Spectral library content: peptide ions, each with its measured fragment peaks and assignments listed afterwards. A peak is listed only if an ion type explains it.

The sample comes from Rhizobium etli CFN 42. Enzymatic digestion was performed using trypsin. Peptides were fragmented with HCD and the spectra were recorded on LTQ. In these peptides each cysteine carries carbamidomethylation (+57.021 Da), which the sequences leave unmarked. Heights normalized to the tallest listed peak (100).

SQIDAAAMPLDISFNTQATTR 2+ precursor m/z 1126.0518
1463.75: 100 y13 / 1138.59: 20 y10 / 1025.50: 18 y9 / 1594.79: 17 y14 / 216.10: 17 b2 /
1665.83: 13 y15 / 657.32: 12 b7 / 329.15: 11 int. DAAA / 175.12: 8 y1 / 1253.62: 8 y11 /
258.11: 8 int. DAA / 1736.86: 6 y16 / 568.27: 6 b6-H2O / 586.28: 6 b6 / 639.31: 6 b7-H2O /
1446.73: 5 y13-NH3 / 326.17: 5 int. PLD / 444.21: 5 b4 / 497.24: 5 b5-H2O / 938.47: 5 y8 /
791.40: 4 y7 / 300.16: 3 int. IDA / 770.35: 3 b8-H2O / 1445.75: 3 y13-H2O / 788.36: 3 b8 /
377.22: 3 y3
Match confidence: 99%

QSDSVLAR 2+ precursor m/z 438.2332
429.23: 100 parent-H2O++ / 359.24: 92 y3 / 175.12: 63 y1 / 660.37: 50 y6 / 545.34: 46 y5 /
246.16: 37 y2 / 458.31: 35 y4 / 747.40: 25 y7 / 401.13: 16 b4-NH3 / 198.09: 13 b2-H2O /
199.07: 11 b2-NH3 / 314.10: 8 b3-NH3 / 158.09: 8 y1-NH3 / 188.10: 6 a2 / 229.13: 6 y2-NH3 /
313.12: 6 b3-H2O / 612.30: 5 b6-H2O / 342.21: 5 y3-NH3
Match confidence: 99%